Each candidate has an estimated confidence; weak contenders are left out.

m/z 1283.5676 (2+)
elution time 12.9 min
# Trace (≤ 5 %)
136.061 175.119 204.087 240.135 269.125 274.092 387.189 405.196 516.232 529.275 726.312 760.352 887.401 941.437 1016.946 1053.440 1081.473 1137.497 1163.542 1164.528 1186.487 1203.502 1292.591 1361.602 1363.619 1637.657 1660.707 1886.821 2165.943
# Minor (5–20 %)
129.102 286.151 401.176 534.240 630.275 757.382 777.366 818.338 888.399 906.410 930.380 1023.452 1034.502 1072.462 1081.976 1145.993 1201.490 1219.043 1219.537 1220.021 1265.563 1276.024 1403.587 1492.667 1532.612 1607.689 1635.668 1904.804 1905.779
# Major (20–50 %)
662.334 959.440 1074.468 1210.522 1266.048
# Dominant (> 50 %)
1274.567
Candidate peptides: {"ERDKEVSDDEAEEKEDKEEEK": 0.99}
Mods: none; Formula: C102H164N28O49; Monoisotopic mass: 2565.1202 Da; Share of listed intensity explained: 70%; Backbone bonds with an ion: 18 of 20; Protein: Heat shock protein HSP 90-alpha (HSP90AA1, P07900); Residues: 225-245; Observed mass: 2565.121 Da; Order not fixed by the main ion series: E5-V6, S7-D8
Fragment annotation: b(11) (1274.567) | y(5) (662.334) | b(8) (959.440) | b(20)++ (1210.522) | b(9) (1074.468) | b(3) (401.176) | b(19)++ (1145.993) | y(12) (1492.667) | b(16) (1904.804) | y(4) (534.240) | y(6) (777.366) | y(13) (1607.689) | y(1)-H2O (129.102) | y(7) (906.410) | b(20)-H2O++ (1201.490) | y(20)++ (1219.043) | b(13) (1532.612) | b(18)++ iso1 (1081.976) | y(8) (1034.502) | b(18)-H2O++ (1072.462) | y(7)-H2O (888.399) | b(6) (757.382) | b(12) (1403.587) | b(2) (286.151) | y(3) (405.196) | y(3)-H2O (387.189) | b(18)++ (1081.473) | b(14) (1660.707) | b(19)-NH3++ (1137.497) | y(9) (1163.542) | b(10)-NH3 (1186.487) | b(8)-H2O (941.437) | y(4)-H2O (516.232) | b(2)-NH3 (269.125) | b(10) (1203.502) | b(4) (529.275) | y(11) (1363.619) | b(17)++ (1016.946) | y(18) (2165.943) | y(10) (1292.591)

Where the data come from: Organism(s): Homo sapiens. The sample: run type: fraction series; strain: HCCLM3; material: cells; health: hepatocellular carcinoma; method: Q Exactive, data-dependent LC-MS/MS. Ion dissociation was performed by HCD.